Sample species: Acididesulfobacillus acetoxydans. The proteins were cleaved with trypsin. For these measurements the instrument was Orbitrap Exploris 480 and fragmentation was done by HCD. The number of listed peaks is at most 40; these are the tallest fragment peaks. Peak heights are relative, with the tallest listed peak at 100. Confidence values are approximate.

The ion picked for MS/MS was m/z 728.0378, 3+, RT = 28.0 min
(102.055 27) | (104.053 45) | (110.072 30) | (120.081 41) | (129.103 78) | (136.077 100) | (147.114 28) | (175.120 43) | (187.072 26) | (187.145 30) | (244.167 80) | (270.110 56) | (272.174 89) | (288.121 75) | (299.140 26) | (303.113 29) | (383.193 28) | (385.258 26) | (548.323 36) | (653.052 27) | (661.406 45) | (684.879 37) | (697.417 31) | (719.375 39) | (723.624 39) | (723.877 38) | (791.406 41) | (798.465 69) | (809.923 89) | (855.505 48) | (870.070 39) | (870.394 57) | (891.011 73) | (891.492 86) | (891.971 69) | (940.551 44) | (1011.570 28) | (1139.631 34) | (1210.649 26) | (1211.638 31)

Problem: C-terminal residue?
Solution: Arginine [R].

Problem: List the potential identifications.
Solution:
- ADTLYYSGTAQNVHLYIPR | 99%

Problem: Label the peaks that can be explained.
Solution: Imm-H at 110.07, Imm-Y at 136.08, y1 at 175.12, b2 at 187.07, b3-H2O at 270.11, y2 at 272.17, b3 at 288.12, b4-H2O at 383.19, y3 at 385.26, y4 at 548.32, y5 at 661.41, y12^2 at 684.88, y6 at 798.47, y14^2 at 809.92, y8 at 1011.57, y9 at 1139.63

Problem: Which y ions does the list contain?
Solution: y1, y2, y3, y4, y5, y6, y8, y9, y12 and y14.